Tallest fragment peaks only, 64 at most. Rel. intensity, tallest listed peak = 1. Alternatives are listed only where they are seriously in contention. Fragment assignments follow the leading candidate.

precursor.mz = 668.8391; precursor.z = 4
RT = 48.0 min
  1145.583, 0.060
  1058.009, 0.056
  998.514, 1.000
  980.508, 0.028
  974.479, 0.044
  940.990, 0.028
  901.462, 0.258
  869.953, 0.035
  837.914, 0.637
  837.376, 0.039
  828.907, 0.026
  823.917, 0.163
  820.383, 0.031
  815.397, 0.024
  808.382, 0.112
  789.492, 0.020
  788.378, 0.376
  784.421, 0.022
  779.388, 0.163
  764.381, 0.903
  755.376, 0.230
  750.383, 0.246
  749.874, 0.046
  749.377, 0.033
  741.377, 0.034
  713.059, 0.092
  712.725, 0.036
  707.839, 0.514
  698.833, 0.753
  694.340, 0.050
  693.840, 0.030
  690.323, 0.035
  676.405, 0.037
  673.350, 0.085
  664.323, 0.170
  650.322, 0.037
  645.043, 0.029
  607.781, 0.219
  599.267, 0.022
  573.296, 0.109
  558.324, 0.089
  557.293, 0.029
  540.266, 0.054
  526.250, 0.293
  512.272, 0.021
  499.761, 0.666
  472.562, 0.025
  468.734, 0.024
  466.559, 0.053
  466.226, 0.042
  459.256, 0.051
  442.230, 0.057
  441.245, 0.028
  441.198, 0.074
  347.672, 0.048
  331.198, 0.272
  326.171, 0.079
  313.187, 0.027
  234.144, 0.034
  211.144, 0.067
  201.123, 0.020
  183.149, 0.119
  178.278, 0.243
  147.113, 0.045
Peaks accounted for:
147.11 y1 +K
234.14 y2 +S
331.20 y3 +P
459.26 y4 +Q
558.32 y5 +V
673.35 y6 +D
788.38 y7 +D
901.46 y8 +L
998.51 y9 +P
499.76 y9²⁺
1145.58 y10 +F
573.30 y10²⁺
694.34 b5
347.67 b5²⁺
468.73 b7²⁺ +IE
526.25 b8²⁺ +D
607.78 b9²⁺ +Y
664.32 b10²⁺ +I
707.84 b11²⁺ +S
764.38 b12²⁺ +L
837.91 b13²⁺ +F
1058.01 b17²⁺
313.19 y3-H2O
441.25 y4-H2O
442.23 y4-NH3
980.51 y9-H2O
599.27 b9-NH3²⁺
698.83 b11-H2O²⁺
755.38 b12-H2O²⁺
828.91 b13-H2O²⁺
183.15 internal-PL-CO
201.12 internal-IS
211.14 internal-PL
326.17 internal-PLD
441.20 internal-PLDD
540.27 internal-PLDDV
Potential peptides:
  RHREDIEDYISLFPLDDVQPSK, 0.99
Modifications: none | Chemical formula: C118H182N32O39 | Theoretical neutral mass: 2671.3242 Da | Mass error: +1.2 ppm | Explained intensity: 81% | Bonds covered: 16 of 21 | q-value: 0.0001 | From protein: Mediator of RNA polymerase II transcription subunit 24 (MED24, O75448) | Species: Homo sapiens | Measured neutral mass: 2671.327 Da | Residues whose order the peaks leave open: R1-D5, I6-E7

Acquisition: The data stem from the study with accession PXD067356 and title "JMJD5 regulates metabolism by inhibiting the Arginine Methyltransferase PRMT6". The study's record names Homo sapiens and Mus musculus. Conditions of this sample: genotype: JMJD5 wild type. Cleaved with trypsin. The spectra come from Orbitrap Fusion Lumos, and fragmentation was by HCD.